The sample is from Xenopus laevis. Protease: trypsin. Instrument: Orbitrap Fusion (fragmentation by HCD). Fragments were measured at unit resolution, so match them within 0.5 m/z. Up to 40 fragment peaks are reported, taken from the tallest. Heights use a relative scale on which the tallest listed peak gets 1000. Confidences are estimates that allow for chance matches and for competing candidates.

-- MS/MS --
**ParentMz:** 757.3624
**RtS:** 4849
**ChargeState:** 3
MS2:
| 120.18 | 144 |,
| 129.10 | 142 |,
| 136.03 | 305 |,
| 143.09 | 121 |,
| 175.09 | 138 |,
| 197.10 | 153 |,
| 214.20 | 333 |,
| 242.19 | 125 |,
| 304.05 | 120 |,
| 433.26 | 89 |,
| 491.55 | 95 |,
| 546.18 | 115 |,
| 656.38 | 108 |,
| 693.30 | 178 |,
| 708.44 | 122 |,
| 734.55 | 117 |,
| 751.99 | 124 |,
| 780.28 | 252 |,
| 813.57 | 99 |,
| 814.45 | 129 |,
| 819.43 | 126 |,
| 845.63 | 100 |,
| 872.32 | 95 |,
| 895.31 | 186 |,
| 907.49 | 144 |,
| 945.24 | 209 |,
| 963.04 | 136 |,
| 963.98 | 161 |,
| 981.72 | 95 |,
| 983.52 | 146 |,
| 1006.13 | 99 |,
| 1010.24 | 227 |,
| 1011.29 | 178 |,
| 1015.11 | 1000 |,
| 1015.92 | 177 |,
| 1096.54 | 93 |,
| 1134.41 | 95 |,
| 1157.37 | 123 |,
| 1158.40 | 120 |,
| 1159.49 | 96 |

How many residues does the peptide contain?
Length: 19 residues.

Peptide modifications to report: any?
No reportable modification.

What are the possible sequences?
{"QLPFRGDEGIFDDSFIEER": "99%"}

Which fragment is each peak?
imm(F) = 120.18 | y(1)+ = 175.09 | a(2)+ = 214.20 | b(2)+ = 242.19 | y(2)+ = 304.05 | y(3)+ = 433.26 | y(4)+ = 546.18 | y(5)+ = 693.30 | y(6)+ = 780.28 | b(7)+ = 814.45 | y(7)+ = 895.31 | y(17)-H2O++ = 1006.13 | y(8)+ = 1010.24 | y(8)+ isotope = 1011.29 | y(17)++ = 1015.11 | y(9)+ = 1157.37

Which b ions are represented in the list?
b2 and b7.

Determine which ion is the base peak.
The peak at m/z 1015.11 comes from y(17)++, that is, the last 17 residues (PFRGDEGIFDDSFIEER), charge 2+.

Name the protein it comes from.
Sorting nexin-3 (snx3.L, Q6DDK9), residues 100 to 118 (not unique: other genes encoding it, 1).

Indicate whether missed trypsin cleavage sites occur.
1, located after R5.